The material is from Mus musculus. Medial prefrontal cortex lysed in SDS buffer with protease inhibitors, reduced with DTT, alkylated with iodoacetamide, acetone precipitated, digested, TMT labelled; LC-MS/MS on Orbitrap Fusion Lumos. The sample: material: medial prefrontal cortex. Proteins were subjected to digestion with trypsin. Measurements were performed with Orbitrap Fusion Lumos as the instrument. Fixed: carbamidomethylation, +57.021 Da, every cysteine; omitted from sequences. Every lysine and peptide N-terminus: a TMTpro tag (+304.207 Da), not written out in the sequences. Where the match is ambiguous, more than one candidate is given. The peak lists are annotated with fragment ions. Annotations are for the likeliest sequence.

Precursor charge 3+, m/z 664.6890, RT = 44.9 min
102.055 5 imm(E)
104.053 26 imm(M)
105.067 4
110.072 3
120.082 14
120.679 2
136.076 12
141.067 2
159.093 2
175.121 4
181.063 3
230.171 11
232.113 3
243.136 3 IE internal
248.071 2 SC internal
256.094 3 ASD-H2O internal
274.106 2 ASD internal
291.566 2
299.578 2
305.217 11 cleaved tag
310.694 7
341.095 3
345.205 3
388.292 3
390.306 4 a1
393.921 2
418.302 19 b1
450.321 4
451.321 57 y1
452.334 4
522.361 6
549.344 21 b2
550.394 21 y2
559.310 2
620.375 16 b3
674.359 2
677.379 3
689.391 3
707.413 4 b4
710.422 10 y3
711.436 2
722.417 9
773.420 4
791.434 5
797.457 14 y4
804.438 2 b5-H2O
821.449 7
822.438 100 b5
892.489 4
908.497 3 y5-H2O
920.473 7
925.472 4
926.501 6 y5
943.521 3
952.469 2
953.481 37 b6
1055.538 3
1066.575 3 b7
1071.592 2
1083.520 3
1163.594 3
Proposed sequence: LMASDMIESCVK 99%
Mods: only the fixed ones
Formula: C72[13C]14H148N16[15N]4O26S3
Precursor mass error: +3.3 ppm
Bond coverage: 11 of 11
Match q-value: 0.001
Organism: Mus musculus
Order not fixed by the main ion series: none